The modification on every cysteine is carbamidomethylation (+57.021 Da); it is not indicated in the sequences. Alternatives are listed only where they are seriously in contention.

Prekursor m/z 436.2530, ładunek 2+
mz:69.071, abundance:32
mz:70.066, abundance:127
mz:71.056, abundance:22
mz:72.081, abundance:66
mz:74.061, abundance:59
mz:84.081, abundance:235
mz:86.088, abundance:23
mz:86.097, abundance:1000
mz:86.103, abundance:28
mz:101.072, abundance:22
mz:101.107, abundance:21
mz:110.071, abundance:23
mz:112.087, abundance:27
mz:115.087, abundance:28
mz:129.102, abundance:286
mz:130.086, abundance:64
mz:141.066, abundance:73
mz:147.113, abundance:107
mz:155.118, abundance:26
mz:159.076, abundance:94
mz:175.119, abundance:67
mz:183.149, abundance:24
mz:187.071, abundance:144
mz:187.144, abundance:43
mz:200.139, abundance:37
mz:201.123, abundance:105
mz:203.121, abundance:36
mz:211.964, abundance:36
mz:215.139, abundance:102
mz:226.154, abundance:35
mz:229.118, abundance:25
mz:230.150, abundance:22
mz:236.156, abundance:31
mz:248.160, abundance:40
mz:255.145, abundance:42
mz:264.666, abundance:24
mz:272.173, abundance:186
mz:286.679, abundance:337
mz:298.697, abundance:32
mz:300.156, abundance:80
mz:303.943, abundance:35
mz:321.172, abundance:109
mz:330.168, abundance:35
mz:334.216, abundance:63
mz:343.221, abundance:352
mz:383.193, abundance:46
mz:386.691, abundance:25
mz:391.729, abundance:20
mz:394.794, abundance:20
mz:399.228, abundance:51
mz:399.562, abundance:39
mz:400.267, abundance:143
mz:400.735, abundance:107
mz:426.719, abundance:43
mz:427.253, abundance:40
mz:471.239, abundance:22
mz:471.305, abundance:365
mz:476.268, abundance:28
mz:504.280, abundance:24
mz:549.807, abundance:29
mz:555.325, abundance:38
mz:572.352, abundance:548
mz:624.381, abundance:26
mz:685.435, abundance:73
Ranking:
1. ADITAKPR (99%)
Mods: none
Formula: C37H66N12O12
Calculated mass: 870.4923 Da
Backbone bonds with an ion: 7 of 7
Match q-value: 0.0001
Protein match: Myosin-binding protein H (Mybph, P70402)
Position in protein: 370-377
Species: Mus musculus
Residues the ladder does not order: none
Peak assignments: {"Imm-P": 70.066, "Imm-T": 74.061, "Imm-K-NH3": 84.081, "Imm-L/I": 86.097, "Imm-K": 101.107, "Imm-R-NH3": 112.087, "a2": 159.076, "y1": 175.119, "b2": 187.071, "int IT-CO": 187.144, "int AK": 200.139, "int DI-CO": 201.123, "int IT": 215.139, "int KP": 226.154, "int DI": 229.118, "y4^2": 236.156, "y2-NH3": 255.145, "y2": 272.173, "y5^2": 286.679, "b3": 300.156, "int DIT": 330.168, "y6-H2O^2": 334.216, "y6^2": 343.221, "b4-H2O": 383.193, "y7-H2O^2": 391.729, "y3": 400.267, "y7^2": 400.735, "precursor-H2O^2": 427.253, "y4": 471.305, "y5-NH3": 555.325, "y5": 572.352, "y6": 685.435}

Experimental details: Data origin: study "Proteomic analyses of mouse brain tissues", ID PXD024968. The sample was taken from Mus musculus. Peptides were generated by digestion with trypsin. Fragmentation by HCD; spectra measured on Q Exactive HF.